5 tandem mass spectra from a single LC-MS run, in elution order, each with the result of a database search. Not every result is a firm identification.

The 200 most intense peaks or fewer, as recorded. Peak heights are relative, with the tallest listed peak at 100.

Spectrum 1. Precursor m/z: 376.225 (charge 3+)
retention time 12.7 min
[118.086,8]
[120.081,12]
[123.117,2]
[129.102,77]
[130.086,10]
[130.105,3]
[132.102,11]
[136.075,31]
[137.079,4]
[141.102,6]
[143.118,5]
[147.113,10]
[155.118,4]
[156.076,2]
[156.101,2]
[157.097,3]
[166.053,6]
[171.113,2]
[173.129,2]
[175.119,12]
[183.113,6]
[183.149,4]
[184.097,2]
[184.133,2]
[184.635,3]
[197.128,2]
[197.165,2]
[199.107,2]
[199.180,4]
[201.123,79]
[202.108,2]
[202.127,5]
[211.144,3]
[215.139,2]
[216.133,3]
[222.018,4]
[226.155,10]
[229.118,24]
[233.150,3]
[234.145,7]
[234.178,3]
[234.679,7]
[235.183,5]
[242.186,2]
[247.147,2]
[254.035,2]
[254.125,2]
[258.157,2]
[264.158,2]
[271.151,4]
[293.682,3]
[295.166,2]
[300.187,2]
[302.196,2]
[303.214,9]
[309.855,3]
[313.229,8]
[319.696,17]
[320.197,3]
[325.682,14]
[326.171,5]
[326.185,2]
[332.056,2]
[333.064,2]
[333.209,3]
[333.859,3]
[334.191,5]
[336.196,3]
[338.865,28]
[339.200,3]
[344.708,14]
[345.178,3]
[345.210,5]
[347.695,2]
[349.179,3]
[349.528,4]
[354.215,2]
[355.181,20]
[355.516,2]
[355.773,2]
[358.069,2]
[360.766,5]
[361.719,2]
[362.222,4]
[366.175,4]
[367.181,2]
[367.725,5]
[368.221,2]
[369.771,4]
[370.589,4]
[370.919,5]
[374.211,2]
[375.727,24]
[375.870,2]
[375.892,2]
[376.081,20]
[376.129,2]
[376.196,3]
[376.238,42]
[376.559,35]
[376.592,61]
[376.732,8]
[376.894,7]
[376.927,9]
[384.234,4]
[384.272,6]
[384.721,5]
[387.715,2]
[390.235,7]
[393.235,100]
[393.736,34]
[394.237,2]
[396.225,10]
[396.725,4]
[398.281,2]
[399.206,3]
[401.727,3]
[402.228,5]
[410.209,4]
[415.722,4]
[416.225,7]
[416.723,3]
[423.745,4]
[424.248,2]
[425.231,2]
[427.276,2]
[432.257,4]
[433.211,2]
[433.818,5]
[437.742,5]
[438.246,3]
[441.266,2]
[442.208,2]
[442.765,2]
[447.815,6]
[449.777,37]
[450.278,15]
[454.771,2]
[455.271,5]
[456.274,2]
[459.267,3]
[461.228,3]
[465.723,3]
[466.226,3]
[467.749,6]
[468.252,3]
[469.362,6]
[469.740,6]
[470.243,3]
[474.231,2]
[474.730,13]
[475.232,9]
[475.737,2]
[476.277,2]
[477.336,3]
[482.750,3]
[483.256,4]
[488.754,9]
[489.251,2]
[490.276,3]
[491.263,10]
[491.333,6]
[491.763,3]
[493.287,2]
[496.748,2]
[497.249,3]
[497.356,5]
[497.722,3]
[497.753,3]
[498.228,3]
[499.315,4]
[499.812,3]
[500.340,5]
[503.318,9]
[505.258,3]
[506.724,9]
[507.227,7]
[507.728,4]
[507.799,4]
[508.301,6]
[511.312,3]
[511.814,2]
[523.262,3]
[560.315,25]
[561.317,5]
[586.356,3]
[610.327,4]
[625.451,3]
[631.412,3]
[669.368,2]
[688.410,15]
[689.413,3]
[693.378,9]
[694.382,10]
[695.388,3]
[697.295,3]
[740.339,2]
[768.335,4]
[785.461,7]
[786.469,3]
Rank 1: DLLPKQEKR
Estimated confidence: 0.99
Ion assignments: y1 (175.12); y2 (303.21); y3 (432.26); y4 (560.32); y5 (688.41); y5^2+ (344.71); y6 (785.46); y6^2+ (393.24); y7^2+ (449.78); y7^3+ (300.19); b2 (229.12); y5-NH3^2+ (336.20); y6-NH3^2+ (384.72); y7-NH3^2+ (441.27); a2 (201.12); int. PKQ (354.22); int. PKQE (483.26); a2 isotope (202.13); y5^2+ isotope (345.21); y6^2+ isotope (393.74); y6^2+ 2nd isotope (394.24); y7^2+ isotope (450.28); y4 isotope (561.32); y5 isotope (689.41); y6 isotope (786.47)

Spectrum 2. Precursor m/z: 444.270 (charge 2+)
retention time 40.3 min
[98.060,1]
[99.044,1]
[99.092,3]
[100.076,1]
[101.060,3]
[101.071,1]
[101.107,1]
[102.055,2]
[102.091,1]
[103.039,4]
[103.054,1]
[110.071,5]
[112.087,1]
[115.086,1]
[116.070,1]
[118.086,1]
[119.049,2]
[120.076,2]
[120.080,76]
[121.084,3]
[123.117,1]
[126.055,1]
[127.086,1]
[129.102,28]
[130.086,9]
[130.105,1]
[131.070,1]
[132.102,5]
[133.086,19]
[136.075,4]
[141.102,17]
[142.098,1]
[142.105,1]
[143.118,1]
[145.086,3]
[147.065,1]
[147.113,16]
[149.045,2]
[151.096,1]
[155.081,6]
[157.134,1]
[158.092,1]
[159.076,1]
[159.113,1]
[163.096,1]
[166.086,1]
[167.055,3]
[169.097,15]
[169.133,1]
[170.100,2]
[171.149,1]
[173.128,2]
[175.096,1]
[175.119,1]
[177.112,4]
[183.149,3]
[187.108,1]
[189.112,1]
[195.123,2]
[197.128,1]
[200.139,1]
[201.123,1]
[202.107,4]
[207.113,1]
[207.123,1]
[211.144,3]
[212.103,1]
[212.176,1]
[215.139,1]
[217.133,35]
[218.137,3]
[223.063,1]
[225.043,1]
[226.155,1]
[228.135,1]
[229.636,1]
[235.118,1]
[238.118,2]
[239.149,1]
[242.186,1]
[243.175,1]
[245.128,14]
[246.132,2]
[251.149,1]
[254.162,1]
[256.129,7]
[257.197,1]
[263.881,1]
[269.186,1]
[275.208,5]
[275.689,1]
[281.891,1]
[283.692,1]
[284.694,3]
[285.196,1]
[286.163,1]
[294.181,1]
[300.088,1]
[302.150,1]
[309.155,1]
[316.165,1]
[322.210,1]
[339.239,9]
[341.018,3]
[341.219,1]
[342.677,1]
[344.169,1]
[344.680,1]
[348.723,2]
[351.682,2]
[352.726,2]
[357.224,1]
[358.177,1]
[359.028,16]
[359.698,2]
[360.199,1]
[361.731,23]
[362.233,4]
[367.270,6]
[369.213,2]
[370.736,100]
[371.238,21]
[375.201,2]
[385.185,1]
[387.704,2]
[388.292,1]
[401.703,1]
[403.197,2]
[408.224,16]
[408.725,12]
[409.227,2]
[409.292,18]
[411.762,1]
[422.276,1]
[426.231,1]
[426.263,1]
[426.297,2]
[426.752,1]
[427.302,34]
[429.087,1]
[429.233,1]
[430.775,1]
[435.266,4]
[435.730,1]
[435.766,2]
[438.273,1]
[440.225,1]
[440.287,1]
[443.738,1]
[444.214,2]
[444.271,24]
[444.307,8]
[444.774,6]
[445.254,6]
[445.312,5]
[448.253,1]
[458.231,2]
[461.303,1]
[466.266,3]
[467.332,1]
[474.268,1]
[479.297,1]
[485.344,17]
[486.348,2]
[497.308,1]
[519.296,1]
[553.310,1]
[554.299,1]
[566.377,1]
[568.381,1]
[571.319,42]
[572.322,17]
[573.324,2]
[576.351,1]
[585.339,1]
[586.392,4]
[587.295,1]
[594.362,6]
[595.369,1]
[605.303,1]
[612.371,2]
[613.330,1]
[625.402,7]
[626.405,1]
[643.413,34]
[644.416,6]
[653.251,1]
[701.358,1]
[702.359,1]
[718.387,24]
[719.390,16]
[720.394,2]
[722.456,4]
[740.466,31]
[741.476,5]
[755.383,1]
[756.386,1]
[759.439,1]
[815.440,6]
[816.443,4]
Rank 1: FPGTPLKK
Estimated confidence: 0.95
Ion assignments: y1 (147.11); y2 (275.21); y3 (388.29); y4 (485.34); y4^2+ (243.18); y5 (586.39); y6 (643.41); y6^2+ (322.21); y7 (740.47); y7^2+ (370.74); b2 (245.13); b3 (302.15); b4 (403.20); b6 (613.33); y1-H2O (129.10); y1-NH3 (130.09); y2-H2O (257.20); y4-H2O (467.33); y5-H2O (568.38); y5-H2O^2+ (284.69); y6-H2O (625.40); y7-H2O (722.46); y7-H2O^2+ (361.73); b4-H2O (385.19); a2 (217.13); a4 (375.20); a6 (585.34); prec-H2O^2+ (435.27); prec^2+ (444.27); int. PG-CO (127.09); int. PG (155.08); int. GT (159.08); int. PL-CO (183.15); int. PL (211.14); int. PGT-H2O (238.12); int. LK (242.19); int. PGT (256.13); int. PLK (339.24); int. GTPL (369.21); int. TPLK (440.29); int. PGTPL (466.27); int. PGTPLK (594.36); imm(K) (101.11); imm(F) (120.08); imm(F) isotope (121.08); y1-H2O isotope (130.11); a2 isotope (218.14); b2 isotope (246.13); y5-H2O^2+ isotope (285.20); y7-H2O^2+ isotope (362.23); y7^2+ isotope (371.24); prec-H2O^2+ isotope (435.77); prec^2+ isotope (444.77); y4 isotope (486.35); int. PGTPLK isotope (595.37); y6-H2O isotope (626.41); y6 isotope (644.42)

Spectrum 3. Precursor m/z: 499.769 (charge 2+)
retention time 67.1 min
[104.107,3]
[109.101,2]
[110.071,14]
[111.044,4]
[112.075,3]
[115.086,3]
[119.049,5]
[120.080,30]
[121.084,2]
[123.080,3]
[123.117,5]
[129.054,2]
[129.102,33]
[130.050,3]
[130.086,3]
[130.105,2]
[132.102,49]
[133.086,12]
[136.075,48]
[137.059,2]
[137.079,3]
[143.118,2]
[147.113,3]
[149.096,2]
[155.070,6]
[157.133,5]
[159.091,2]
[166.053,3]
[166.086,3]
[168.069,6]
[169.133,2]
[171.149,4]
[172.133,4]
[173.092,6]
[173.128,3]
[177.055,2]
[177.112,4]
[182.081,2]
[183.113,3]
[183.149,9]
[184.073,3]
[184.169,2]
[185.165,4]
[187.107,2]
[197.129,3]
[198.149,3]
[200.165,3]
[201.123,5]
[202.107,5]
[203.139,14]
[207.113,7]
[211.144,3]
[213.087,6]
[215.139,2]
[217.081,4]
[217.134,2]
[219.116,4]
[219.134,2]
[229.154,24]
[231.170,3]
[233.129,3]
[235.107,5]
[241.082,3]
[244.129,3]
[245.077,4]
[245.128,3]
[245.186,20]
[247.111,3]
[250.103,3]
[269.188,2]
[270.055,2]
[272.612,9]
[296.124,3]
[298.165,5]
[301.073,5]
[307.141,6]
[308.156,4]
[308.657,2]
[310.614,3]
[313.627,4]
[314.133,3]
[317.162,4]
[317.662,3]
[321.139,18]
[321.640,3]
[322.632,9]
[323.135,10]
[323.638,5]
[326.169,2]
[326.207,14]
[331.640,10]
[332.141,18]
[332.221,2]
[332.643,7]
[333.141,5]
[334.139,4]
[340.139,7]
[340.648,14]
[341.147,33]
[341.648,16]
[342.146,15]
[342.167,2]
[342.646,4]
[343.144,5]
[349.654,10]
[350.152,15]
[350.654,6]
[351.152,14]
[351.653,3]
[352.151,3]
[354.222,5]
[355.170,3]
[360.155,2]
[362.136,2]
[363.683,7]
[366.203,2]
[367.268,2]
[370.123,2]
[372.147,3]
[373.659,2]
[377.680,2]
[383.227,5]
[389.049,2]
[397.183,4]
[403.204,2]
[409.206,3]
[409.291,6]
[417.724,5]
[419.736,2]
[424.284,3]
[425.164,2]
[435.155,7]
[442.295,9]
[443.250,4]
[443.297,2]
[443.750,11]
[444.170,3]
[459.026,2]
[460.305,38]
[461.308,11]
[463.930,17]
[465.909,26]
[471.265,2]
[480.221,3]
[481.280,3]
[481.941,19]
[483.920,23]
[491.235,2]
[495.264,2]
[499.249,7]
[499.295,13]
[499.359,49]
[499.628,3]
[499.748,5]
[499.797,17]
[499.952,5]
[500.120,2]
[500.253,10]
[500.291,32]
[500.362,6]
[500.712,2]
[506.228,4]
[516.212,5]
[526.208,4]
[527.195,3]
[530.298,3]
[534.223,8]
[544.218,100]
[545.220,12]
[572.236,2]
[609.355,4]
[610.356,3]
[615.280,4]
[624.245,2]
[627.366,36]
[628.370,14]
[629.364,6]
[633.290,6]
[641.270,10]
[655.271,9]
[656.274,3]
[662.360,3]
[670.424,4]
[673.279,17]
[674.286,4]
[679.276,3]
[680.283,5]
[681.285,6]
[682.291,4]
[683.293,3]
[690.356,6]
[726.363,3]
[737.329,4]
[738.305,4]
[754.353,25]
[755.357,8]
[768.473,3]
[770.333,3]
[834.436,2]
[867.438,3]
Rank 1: none found

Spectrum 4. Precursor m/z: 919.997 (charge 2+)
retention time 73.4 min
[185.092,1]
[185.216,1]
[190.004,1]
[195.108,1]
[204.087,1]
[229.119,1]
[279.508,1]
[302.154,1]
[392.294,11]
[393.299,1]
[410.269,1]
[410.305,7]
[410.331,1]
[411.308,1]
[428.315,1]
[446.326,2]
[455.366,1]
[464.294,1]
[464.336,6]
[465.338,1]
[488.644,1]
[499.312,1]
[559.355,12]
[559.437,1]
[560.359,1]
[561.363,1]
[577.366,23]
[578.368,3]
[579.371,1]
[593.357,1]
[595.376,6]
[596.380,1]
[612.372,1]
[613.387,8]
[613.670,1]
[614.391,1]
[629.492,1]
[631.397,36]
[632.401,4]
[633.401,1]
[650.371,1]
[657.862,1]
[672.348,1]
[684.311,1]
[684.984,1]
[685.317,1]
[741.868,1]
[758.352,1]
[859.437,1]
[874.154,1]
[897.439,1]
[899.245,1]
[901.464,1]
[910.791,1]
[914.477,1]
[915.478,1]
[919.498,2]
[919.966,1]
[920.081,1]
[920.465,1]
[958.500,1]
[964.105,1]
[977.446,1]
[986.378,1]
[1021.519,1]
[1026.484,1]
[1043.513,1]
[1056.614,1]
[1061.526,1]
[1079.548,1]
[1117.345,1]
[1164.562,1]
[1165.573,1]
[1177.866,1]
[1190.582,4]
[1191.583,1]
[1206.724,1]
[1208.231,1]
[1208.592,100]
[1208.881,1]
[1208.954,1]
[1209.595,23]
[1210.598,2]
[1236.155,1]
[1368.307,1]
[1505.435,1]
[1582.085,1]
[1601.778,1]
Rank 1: unassigned

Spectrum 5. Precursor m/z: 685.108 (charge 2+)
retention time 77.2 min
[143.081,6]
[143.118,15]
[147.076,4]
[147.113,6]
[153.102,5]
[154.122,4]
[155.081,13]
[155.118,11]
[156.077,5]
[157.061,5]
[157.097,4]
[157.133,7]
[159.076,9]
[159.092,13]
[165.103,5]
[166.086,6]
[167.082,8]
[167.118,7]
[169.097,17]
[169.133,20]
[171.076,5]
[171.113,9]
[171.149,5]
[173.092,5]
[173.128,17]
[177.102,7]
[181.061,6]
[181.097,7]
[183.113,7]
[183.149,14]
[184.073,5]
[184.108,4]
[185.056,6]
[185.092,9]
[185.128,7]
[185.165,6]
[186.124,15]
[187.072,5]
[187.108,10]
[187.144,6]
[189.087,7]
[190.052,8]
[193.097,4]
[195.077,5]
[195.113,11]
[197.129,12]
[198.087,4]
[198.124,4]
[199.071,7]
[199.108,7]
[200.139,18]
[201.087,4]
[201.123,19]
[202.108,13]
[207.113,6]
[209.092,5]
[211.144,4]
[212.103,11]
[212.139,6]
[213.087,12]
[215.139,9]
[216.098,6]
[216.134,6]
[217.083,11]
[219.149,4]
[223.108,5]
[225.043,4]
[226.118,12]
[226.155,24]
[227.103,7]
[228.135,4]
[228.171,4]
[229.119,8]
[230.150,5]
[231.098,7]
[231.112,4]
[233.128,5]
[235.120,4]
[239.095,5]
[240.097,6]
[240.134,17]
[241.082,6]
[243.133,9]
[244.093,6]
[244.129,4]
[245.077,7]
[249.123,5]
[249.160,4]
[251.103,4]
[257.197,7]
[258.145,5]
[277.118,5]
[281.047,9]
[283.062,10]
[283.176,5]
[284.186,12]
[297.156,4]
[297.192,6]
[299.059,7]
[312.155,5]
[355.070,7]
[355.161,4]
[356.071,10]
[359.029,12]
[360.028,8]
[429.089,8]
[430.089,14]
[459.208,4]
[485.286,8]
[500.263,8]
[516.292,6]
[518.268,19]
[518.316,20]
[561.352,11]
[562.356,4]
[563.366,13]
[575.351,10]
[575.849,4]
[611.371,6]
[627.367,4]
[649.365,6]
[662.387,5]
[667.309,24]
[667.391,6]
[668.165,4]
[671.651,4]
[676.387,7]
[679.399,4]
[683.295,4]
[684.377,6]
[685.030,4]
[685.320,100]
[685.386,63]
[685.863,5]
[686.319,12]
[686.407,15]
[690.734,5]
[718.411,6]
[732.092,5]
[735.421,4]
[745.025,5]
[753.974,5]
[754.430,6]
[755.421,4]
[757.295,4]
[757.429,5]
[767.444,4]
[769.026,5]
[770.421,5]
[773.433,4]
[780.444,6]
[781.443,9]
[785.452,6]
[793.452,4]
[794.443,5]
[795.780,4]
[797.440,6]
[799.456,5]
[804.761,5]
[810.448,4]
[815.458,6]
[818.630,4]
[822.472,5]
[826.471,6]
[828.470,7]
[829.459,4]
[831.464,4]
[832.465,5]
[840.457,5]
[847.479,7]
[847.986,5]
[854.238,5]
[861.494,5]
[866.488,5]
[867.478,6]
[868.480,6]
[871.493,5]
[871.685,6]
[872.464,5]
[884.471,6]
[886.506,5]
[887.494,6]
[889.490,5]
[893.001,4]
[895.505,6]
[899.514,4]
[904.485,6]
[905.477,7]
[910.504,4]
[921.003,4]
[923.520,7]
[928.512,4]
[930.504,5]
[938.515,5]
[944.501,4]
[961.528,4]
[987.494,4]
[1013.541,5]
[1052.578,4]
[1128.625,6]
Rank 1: not identified

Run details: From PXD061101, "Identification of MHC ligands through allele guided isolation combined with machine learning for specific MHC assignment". The sample under study is from Homo sapiens. The sample: strain: LP-1; material: cell line MHC class I immunopeptides; extract: sequential acetonitrile elution (mix). These are peptides measured without any protease digest. Fragment spectra were generated by HCD and measured on Q Exactive.